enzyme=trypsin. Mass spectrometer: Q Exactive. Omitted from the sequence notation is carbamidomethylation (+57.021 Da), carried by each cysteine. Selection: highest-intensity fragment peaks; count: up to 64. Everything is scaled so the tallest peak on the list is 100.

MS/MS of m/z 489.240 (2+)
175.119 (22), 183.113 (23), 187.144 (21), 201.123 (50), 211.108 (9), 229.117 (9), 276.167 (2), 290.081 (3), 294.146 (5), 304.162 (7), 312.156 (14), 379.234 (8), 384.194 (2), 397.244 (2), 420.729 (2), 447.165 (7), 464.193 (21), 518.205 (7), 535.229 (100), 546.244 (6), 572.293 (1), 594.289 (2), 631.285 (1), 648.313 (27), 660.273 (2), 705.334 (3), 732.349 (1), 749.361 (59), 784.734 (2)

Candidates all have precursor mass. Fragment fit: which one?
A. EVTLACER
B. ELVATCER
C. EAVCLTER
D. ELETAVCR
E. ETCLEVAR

Pick A, EVTLACER. Matched ions (b and y): 7 for A, 3 for B, 2 for C, 1 for D and 1 for E.

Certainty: secure, 99%
Assigned peaks: [(175.119, "y1"), (201.123, "a2"), (211.108, "b2-18"), (229.117, "b2"), (290.081, "internal-CE"), (304.162, "y2"), (312.156, "b3-18"), (447.165, "y3-17"), (464.193, "y3"), (518.205, "y4-17"), (535.229, "y4"), (631.285, "y5-17"), (648.313, "y5"), (749.361, "y6")]